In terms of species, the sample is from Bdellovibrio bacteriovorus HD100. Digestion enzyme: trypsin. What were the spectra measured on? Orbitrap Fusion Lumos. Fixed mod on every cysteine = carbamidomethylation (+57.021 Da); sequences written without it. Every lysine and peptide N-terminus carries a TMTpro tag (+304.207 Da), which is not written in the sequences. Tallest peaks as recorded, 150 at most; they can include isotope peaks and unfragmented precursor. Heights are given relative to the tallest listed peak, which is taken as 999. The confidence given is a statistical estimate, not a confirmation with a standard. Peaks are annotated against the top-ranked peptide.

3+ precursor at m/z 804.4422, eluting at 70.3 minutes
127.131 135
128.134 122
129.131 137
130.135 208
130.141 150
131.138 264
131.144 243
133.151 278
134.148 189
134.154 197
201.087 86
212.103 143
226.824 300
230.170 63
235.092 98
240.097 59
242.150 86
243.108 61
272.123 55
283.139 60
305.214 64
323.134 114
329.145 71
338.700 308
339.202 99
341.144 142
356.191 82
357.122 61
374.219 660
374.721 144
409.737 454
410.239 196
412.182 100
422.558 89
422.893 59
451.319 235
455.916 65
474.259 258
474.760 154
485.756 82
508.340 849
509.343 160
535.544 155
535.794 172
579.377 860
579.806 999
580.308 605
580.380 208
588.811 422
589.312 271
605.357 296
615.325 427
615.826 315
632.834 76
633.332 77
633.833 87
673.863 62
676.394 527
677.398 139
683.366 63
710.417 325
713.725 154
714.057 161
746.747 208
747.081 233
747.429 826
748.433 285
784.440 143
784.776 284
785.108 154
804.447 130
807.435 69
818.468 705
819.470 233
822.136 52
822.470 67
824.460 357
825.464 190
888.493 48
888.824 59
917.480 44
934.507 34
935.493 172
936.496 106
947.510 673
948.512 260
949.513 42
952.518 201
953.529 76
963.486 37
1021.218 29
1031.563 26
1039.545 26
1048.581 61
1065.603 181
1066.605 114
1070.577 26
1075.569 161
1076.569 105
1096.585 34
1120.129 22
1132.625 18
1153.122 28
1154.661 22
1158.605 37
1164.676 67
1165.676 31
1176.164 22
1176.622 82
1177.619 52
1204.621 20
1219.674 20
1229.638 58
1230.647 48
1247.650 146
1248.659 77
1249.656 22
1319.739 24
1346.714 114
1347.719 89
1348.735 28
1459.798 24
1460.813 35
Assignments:
  127.131 reporter ion
  128.134 reporter ion
  129.131 reporter ion
  130.135 reporter ion
  130.141 reporter ion
  131.138 reporter ion
  131.144 reporter ion
  133.151 reporter ion
  134.148 reporter ion
  134.154 reporter ion
  201.087 int AE
  242.150 int LQ
  243.108 int QN
  272.123 int AAE
  305.214 tag ion
  329.145 int AEQ
  356.191 int LQN
  451.319 y1
  508.340 y2
  509.343 y2 isotope
  579.377 y3
  580.380 y3 isotope
  605.357 b3
  676.394 b4
  677.398 b4 isotope
  710.417 y4
  747.429 b5
  748.433 b5 isotope
  804.447 p 3+
  807.435 y5-NH3
  818.468 b6
  819.470 b6 isotope
  824.460 y5
  825.464 y5 isotope
  935.493 y6-NH3
  936.496 y6-NH3 isotope
  947.510 b7
  948.512 b7 isotope
  949.513 b7 2nd isotope
  952.518 y6
  953.529 y6 isotope
  1048.581 y7-NH3
  1065.603 y7
  1066.605 y7 isotope
  1075.569 b8
  1076.569 b8 isotope
  1158.605 b9-H2O
  1164.676 y8
  1165.676 y8 isotope
  1176.622 b9
  1177.619 b9 isotope
  1229.638 b10-H2O
  1230.647 b10-H2O isotope
  1247.650 b10
  1248.659 b10 isotope
  1249.656 b10 2nd isotope
  1319.739 y10-NH3
  1346.714 b11
  1347.719 b11 isotope
  1459.798 b12
  1460.813 b12 isotope
Call: SNVAAAEQTAVLQNMAGK (prob. 99%)
Mods: only the fixed ones
Elemental formula: C90[13C]14H177N25[15N]4O33S
Calculated mass: 2410.3135 Da
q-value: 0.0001
Source protein: Cell division protein FtsX (ftsX, Q6MRC2)
Residues: 73-90
Measured neutral mass: 2410.305 Da
Stretches of unproven order: S1-V3